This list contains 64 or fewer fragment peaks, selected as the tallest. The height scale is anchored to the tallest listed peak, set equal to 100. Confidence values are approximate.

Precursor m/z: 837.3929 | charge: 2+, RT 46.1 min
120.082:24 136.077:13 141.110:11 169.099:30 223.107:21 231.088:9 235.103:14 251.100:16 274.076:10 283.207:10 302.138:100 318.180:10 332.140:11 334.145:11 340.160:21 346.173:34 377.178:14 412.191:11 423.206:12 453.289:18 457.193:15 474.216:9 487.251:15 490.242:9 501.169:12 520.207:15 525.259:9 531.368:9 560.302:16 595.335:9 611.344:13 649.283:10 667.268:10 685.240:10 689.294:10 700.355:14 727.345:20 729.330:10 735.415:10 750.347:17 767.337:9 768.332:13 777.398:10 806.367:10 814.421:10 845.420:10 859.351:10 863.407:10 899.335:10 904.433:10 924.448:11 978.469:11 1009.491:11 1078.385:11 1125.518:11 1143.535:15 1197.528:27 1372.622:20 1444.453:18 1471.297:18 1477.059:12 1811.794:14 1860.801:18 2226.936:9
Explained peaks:
302.14 y3+ +PAD
1197.53 y11+
251.10 b2+ +YS
1143.54 b10+
1372.62 b12+ +TQ
346.17 b3-H2O+
560.30 b5-H2O+
750.35 b7-H2O+
978.47 b9-H2O+
1125.52 b10-H2O+
223.11 a2+
377.18 FTQ internal
120.08 imm F
136.08 imm Y
Candidates, best first:
* YSIITSCLDFTQPAD - 90%
Modified residues: none | Formula: C74H112N16O26S | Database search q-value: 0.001 | Measured neutral mass: 1672.771 Da

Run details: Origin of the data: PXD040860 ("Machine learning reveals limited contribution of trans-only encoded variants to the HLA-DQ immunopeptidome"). Sample source (organism): Homo sapiens. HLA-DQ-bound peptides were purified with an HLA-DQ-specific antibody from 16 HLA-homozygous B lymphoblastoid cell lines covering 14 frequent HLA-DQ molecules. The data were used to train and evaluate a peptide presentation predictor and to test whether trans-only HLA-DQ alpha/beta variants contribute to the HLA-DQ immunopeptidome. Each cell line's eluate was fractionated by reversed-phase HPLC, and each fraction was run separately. The sample: run type: fraction series; strain: IHW09063; material: HLA-homozygous B lymphoblastoid cells; medium: RPMI with 15% fetal bovine serum and sodium pyruvate; extract: HLA-DQ-bound peptides (SPVL3 antibody affinity eluate); fraction: RP-HPLC fraction 26. Sample preparation did not include digestion with a protease. The mass spectrometer was TripleTOF 5600.